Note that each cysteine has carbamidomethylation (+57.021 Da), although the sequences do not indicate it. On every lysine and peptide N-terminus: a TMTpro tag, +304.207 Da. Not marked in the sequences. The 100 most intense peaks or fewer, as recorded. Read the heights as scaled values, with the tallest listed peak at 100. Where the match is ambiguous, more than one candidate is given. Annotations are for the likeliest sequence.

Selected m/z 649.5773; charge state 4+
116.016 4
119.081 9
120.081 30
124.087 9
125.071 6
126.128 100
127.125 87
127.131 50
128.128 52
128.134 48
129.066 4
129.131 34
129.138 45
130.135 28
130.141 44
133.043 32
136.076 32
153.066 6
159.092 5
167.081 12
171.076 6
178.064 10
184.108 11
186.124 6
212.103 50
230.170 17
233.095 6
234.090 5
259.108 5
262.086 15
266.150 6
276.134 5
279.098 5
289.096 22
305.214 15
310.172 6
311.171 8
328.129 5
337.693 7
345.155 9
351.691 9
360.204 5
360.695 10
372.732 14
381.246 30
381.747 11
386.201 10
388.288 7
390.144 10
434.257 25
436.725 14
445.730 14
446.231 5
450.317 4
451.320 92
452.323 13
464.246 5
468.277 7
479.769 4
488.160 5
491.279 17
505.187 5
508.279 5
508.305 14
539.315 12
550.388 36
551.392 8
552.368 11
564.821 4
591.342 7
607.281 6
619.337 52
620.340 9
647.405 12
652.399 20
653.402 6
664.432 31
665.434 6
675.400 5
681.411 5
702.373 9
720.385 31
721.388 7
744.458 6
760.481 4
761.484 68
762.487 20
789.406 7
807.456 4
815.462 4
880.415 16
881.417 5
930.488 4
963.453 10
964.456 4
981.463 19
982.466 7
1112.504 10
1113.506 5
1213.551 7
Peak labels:
y1 +K	451.320
y2 +V	550.388
y3 +N	664.432
y4 +P	761.484
y4^2	381.246
b1 +E	434.257
b2 +G	491.279
b3 +Q	619.337
b4 +T	720.385
b5 +C	880.415
b6 +T	981.463
b7 +M	1112.504
b8 +T	1213.551
y3-17	647.405
y4-17	744.458
y4-17^2	372.732
y7-17^2	539.315
b4-18	702.373
b6-18	963.453
a3	591.342
PN-28 internal	184.108
PN internal	212.103
TM internal	233.095
TC-28 internal	234.090
TC internal	262.086
QF internal	276.134
CQ internal	289.096
VPN internal	311.171
QTC internal	390.144
immonium F	120.081
immonium C(cam)	133.043
cleaved tag	305.214
reporter	126.128
reporter	127.125
reporter	127.131
reporter	128.128
reporter	128.134
reporter	129.131
reporter	129.138
reporter	130.135
reporter	130.141
y4^2 M+1	381.747
y1 M+1	452.323
y2 M+1	551.392
b3 M+1	620.340
y3 M+1	665.434
b4 M+1	721.388
y4 M+1	762.487
b5 M+1	881.417
b6-18 M+1	964.456
b6 M+1	982.466
b7 M+1	1113.506
Interpretation: EGQTCTMTCQFSVPNVK (confidence 99%)
Modifications: only the fixed ones | Elemental formula: C97[13C]14H181N25[15N]4O35S3 | Precursor error: +0.5 ppm | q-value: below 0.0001 | Protein match: Titin (TTN, Q8WZ42) | Protein's organism: Homo sapiens | Observed mass: 2594.280 Da | Residues the ladder does not order: C9-V13
Another precursor seems to contribute: YALYDATYETK, charge 3, m/z 649.35; its peaks: y2 552.368, b3 652.399, y3 681.411, b4 815.462, b5 930.488

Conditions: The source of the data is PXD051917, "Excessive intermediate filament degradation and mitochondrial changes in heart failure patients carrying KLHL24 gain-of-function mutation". Sampled organism(s): Homo sapiens. The digesting enzyme was trypsin. Note that the data were acquired on Orbitrap Exploris 480 with HCD fragmentation.